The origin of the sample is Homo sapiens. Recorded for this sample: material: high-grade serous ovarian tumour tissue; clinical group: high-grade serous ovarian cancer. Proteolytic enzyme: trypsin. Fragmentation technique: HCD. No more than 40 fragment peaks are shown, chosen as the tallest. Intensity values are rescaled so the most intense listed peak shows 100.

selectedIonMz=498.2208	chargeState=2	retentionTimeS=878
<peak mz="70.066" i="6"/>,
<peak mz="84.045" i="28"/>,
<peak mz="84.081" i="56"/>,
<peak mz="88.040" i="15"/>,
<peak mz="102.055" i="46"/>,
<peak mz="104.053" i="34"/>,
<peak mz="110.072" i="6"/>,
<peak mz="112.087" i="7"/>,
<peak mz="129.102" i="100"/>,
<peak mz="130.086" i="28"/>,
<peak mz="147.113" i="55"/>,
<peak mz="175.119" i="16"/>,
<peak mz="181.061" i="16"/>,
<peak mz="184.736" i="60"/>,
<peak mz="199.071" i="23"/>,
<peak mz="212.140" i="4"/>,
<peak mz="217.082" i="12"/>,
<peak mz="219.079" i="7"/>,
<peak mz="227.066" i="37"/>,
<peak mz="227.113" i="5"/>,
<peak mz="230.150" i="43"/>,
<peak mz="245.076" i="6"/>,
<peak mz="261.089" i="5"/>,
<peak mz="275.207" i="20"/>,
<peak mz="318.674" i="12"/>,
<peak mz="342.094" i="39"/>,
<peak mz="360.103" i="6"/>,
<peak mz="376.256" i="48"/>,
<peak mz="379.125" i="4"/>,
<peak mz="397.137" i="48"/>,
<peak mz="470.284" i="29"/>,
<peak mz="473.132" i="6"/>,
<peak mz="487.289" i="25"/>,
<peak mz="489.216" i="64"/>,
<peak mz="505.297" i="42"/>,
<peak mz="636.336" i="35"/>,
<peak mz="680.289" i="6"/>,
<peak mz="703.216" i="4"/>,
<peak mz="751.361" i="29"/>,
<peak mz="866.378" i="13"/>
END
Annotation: 84.045 -> E-H2O immonium, 84.081 -> K-NH3 immonium, 88.040 -> D immonium, 102.055 -> a1, 104.053 -> M immonium, 129.102 -> y1-H2O, 130.086 -> y1-NH3, 147.113 -> y1, 212.140 -> internal TK-H2O, 217.082 -> a2, 227.066 -> b2-H2O, 230.150 -> internal TK, 245.076 -> b2, 261.089 -> internal ME, 275.207 -> y2, 318.674 -> y5++, 342.094 -> b3-H2O, 360.103 -> b3, 376.256 -> y3, 473.132 -> b4-H2O, 487.289 -> y4-H2O, 489.216 -> prec-H2O++, 505.297 -> y4, 636.336 -> y5, 703.216 -> b6-H2O, 751.361 -> y6
Peptide call: EDDMETKK - secure
Mods: none; Calculated mass: 994.4277 Da; Intensity explained: 76%; Backbone bonds with an ion: 6 of 7; Source protein: Protein phosphatase methylesterase 1 (PPME1, Q9Y570); Residues: 274-281; Organism: Homo sapiens; Measured neutral mass: 994.427 Da; Order taken from the database: E1-D2